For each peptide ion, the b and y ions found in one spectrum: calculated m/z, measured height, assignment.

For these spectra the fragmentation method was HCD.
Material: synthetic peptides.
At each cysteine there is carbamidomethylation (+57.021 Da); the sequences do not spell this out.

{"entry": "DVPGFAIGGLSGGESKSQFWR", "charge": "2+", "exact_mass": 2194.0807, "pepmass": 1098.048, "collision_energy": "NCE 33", "peak_list": {"175.119": [60, "y1+"], "215.103": [20, "b2+"], "361.198": [30, "y2+"], "369.177": [30, "b4+"], "508.267": [40, "y3+"], "516.245": [40, "b5+"], "587.282": [60, "b6+"], "634.805": [20, "y11++"], "636.325": [30, "y4+"], "700.366": [20, "b7+"], "719.857": [20, "y13++"], "723.357": [90, "y5+"], "748.368": [80, "y14++"], "804.910": [110, "y15++"], "814.409": [10, "b9+"], "840.429": [90, "y16++"], "851.452": [30, "y6+"], "913.963": [40, "y17++"], "927.493": [10, "b10+"], "938.484": [100, "y7+"], "942.474": [40, "y18++"], "991.000": [999, "y19++"], "1040.534": [50, "y20++"], "1067.527": [30, "y8+"], "1124.548": [50, "y9+"], "1181.570": [150, "y10+"], "1268.602": [240, "y11+"], "1381.686": [70, "y12+"], "1438.707": [100, "y13+"], "1495.729": [390, "y14+"], "1608.813": [110, "y15+"], "1679.850": [60, "y16+"]}}

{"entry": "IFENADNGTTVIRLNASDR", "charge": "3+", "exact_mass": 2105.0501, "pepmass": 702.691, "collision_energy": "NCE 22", "peak_list": {"175.119": [30, "y1+"], "261.160": [290, "b2+"], "390.202": [90, "b3+"], "416.225": [30, "y7++"], "472.767": [20, "y8++"], "504.245": [40, "b4+"], "522.301": [20, "y9++"], "572.825": [30, "y10++"], "575.282": [50, "b5+"], "623.349": [20, "y11++"], "651.860": [120, "y12++"], "675.342": [30, "y6+"], "690.309": [30, "b6+"], "708.881": [160, "y13++"], "766.395": [390, "y14++"], "801.913": [240, "y15++"], "804.352": [10, "b7+"], "858.935": [539, "y16++"], "923.456": [999, "y17++"], "966.477": [10, "b18++"], "996.990": [190, "y18++"]}}

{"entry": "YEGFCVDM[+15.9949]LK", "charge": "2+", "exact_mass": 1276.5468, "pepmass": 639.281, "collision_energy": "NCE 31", "peak_list": {"147.113": [60, "y1+"], "260.197": [50, "y2+"], "293.113": [619, "b2+"], "350.135": [320, "b3+"], "391.183": [130, "y6++"], "407.232": [150, "y3+"], "464.717": [40, "y7++"], "522.259": [310, "y4+"], "621.328": [270, "y5+"], "781.358": [509, "y6+"], "928.427": [140, "y7+"], "985.448": [999, "y8+"], "1114.491": [130, "y9+"]}}

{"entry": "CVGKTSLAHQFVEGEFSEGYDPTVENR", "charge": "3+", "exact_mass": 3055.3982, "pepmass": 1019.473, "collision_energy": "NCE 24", "peak_list": {"260.106": [154, "b2+"], "289.162": [154, "y2+"], "418.204": [154, "y3+"], "541.774": [154, "b10++"], "615.308": [154, "b11++"], "664.843": [230, "b12++"], "715.373": [999, "y6+"], "729.364": [230, "b13++"], "822.396": [307, "b15++"], "830.400": [307, "y7+"], "895.930": [154, "b16++"], "939.446": [77, "b17++"], "954.483": [154, "b9+"], "993.464": [154, "y8+"], "1003.967": [154, "b18++"], "1050.485": [384, "y9+"], "1171.523": [154, "b21++"], "1179.528": [154, "y10+"], "1266.560": [307, "y11+"], "1413.628": [154, "y12+"], "1599.692": [77, "y14+"]}}

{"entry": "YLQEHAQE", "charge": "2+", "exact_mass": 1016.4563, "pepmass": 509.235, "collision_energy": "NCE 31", "peak_list": {"148.060": [410, "y1+"], "276.119": [130, "y2+"], "277.155": [380, "b2+"], "484.215": [539, "y4+"], "613.258": [280, "y5+"], "671.315": [130, "b5+"], "741.316": [999, "y6+"], "854.400": [509, "y7+"]}}

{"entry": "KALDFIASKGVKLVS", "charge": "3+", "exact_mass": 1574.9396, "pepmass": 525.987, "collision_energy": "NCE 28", "peak_list": {"106.050": [226, "y1+"], "200.139": [151, "b2+"], "205.118": [622, "y2+"], "313.223": [94, "b3+"], "318.202": [57, "y3+"], "344.705": [75, "b6++"], "365.745": [170, "y7++"], "380.224": [75, "b7++"], "409.261": [245, "y8++"], "428.250": [264, "b4+"], "444.779": [245, "y9++"], "446.297": [151, "y4+"], "487.787": [57, "b9++"], "501.321": [38, "y10++"], "516.298": [94, "b10++"], "545.366": [57, "y5+"], "565.832": [226, "b11++"], "574.856": [302, "y11++"], "575.319": [735, "b5+"], "602.387": [585, "y6+"], "629.880": [490, "b12++"], "632.369": [226, "y12++"], "686.422": [679, "b13++"], "688.403": [377, "b6+"], "688.911": [585, "y13++"], "724.430": [999, "y14++"], "730.482": [132, "y7+"], "735.956": [170, "b14++"], "759.440": [264, "b7+"], "817.514": [189, "y8+"], "846.472": [264, "b8+"], "888.551": [245, "y9+"], "1001.635": [38, "y10+"], "1130.657": [57, "b11+"]}}

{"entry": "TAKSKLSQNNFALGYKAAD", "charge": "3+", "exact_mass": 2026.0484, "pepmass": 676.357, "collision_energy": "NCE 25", "peak_list": {"134.045": [190, "y1+"], "173.092": [240, "b2+"], "205.082": [90, "y2+"], "276.119": [70, "y3+"], "301.187": [50, "b3+"], "369.195": [50, "y7++"], "388.219": [50, "b4+"], "404.214": [220, "y4+"], "422.748": [20, "b8++"], "479.769": [110, "b9++"], "516.314": [50, "b5+"], "536.791": [350, "b10++"], "567.277": [130, "y5+"], "592.291": [30, "y11++"], "610.325": [589, "b11++"], "624.299": [999, "y6+"], "629.398": [70, "b6+"], "645.844": [699, "b12++"], "656.320": [30, "y12++"], "702.386": [390, "b13++"], "716.430": [50, "b7+"], "730.896": [140, "b14++"], "737.383": [839, "y7+"], "756.378": [30, "y14++"], "808.420": [819, "y8+"], "812.428": [240, "b15++"], "820.426": [70, "y15++"], "863.942": [220, "y16++"], "876.476": [90, "b16++"], "911.994": [50, "b17++"], "927.989": [270, "y17++"], "947.513": [90, "b18++"], "955.488": [230, "y9+"], "958.532": [50, "b9+"], "1069.531": [70, "y10+"], "1072.575": [40, "b10+"], "1183.574": [30, "y11+"], "1290.680": [20, "b12+"]}}

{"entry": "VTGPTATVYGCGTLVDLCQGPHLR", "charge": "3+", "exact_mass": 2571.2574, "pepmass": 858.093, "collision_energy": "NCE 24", "peak_list": {"175.119": [120, "y1+"], "201.123": [230, "b2+"], "490.758": [100, "y8++"], "522.315": [100, "y4+"], "527.282": [240, "b6+"], "579.336": [100, "y5+"], "597.806": [40, "y10++"], "628.330": [90, "b7+"], "707.395": [90, "y6+"], "727.398": [90, "b8+"], "733.383": [40, "y13++"], "813.398": [110, "y14++"], "841.909": [450, "y15++"], "867.425": [220, "y7+"], "890.462": [70, "b9+"], "923.440": [999, "y16++"], "947.483": [30, "b10+"], "972.975": [350, "y17++"], "980.509": [140, "y8+"], "1023.498": [969, "y18++"], "1059.017": [270, "y19++"], "1095.536": [240, "y9+"], "1109.541": [160, "y20++"], "1158.067": [100, "y21++"], "1164.535": [40, "b12+"], "1186.578": [470, "y22++"], "1194.605": [160, "y10+"], "1237.102": [50, "y23++"], "1307.689": [40, "y11+"]}}

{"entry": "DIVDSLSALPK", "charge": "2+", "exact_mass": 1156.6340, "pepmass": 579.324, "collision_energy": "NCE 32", "peak_list": {"147.113": [75, "y1+"], "229.118": [999, "b2+"], "244.166": [649, "y2+"], "328.187": [100, "b3+"], "357.250": [125, "y3+"], "428.287": [75, "y4+"], "443.214": [25, "b4+"], "515.319": [225, "y5+"], "628.403": [125, "y6+"], "715.435": [400, "y7+"], "830.462": [874, "y8+"], "929.530": [924, "y9+"]}}

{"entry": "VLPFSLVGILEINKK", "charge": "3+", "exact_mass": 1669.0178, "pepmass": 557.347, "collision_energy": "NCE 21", "peak_list": {"213.160": [150, "b2+"], "607.379": [20, "y11++"], "680.914": [20, "y12++"], "729.440": [999, "y13++"], "785.982": [10, "y14++"]}}

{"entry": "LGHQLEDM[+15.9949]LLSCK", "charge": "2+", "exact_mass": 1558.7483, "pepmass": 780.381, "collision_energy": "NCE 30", "peak_list": {"147.113": [270, "y1+"], "307.143": [340, "y2+"], "308.172": [699, "b3+"], "384.193": [30, "y6++"], "394.175": [789, "y3+"], "436.230": [420, "b4+"], "470.713": [30, "b8++"], "507.260": [200, "y4+"], "527.255": [30, "b9++"], "549.314": [260, "b5+"], "620.344": [40, "y5+"], "695.329": [999, "y11++"], "723.839": [240, "y12++"], "767.379": [160, "y6+"], "793.384": [130, "b7+"], "882.406": [170, "y7+"], "940.419": [120, "b8+"], "1011.449": [310, "y8+"], "1053.503": [130, "b9+"], "1124.533": [470, "y9+"], "1166.587": [150, "b10+"], "1252.591": [280, "y10+"], "1253.620": [170, "b11+"]}}